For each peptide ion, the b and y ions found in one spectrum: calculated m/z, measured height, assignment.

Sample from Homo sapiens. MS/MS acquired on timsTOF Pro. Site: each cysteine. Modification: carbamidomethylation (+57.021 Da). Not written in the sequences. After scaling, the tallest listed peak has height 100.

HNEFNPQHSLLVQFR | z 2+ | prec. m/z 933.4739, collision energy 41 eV
252.11;94 b2, 322.19;71 y2, 381.15;37 b3
450.25;100 y3, 528.22;63 b4, 549.31;38 y4
642.26;100 b5, 662.40;42 y5, 739.32;24 b6
775.48;58 y6, 862.51;48 y7, 867.37;35 b7
1004.43;27 b8, 1091.47;29 b9, 1204.55;53 b10
1416.70;64 b12, 1485.80;72 y12

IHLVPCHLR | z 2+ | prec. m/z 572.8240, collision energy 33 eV
251.15;52 b2, 288.20;12 y2, 364.23;35 b3
425.26;17 y3, 463.30;9 b4, 560.36;3 b5
585.29;6 y4, 682.35;100 y5, 720.39;6 b6
781.41;40 y6, 857.45;1 b7, 894.50;50 y7
1031.56;4 y8

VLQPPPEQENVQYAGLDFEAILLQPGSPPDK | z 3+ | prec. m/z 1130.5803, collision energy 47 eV
341.22;26 b3, 359.19;24 y3, 438.27;16 b4
456.25;55 y4, 535.32;21 b5, 543.28;26 y5
600.30;21 y6, 618.35;17 y12^2, 632.38;31 b6
697.35;100 y7, 756.41;22 y14^2, 761.42;17 b7
825.41;36 y8, 889.48;29 b8, 938.49;22 y9
1018.52;5 b9, 1051.58;22 y10, 1129.59;20 y21^2
1132.56;23 b10, 1164.66;10 y11, 1231.63;17 b11
1235.70;4 y12, 1359.69;15 b12, 1364.74;4 y13
1522.75;14 b13, 1593.79;5 b14, 1626.84;21 y15

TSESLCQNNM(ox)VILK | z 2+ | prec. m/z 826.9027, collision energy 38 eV
260.20;49 y2, 318.13;76 b3, 373.28;100 y3
405.16;39 b4, 472.35;22 y4, 518.25;68 b5
619.38;26 y5, 678.28;11 b6, 733.43;63 y6
806.33;23 b7, 847.47;94 y7, 920.38;25 b8
975.53;32 y8, 1034.42;14 b9, 1135.56;53 y9
1181.46;30 b10, 1248.64;26 y10, 1280.52;6 b11
1335.68;25 y11, 1393.61;29 b12

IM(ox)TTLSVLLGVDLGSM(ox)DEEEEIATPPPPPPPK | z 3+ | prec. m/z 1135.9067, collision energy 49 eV
244.17;39 y2, 316.69;38 y6^2, 341.22;17 y3
365.22;46 y7^2, 413.74;69 y8^2, 438.27;36 y4
463.22;48 b4, 535.32;100 y5, 556.33;49 y11^2
576.31;42 b5, 620.85;42 y12^2, 632.38;54 y6
729.43;20 y7, 762.41;34 b7, 826.48;92 y8
875.49;78 b8, 927.53;43 y9, 988.57;24 b9
998.57;37 y10, 1045.60;22 b10, 1111.65;30 y11
1144.66;49 b11, 1240.69;21 y12, 1322.66;34 y25^2
1369.74;21 y13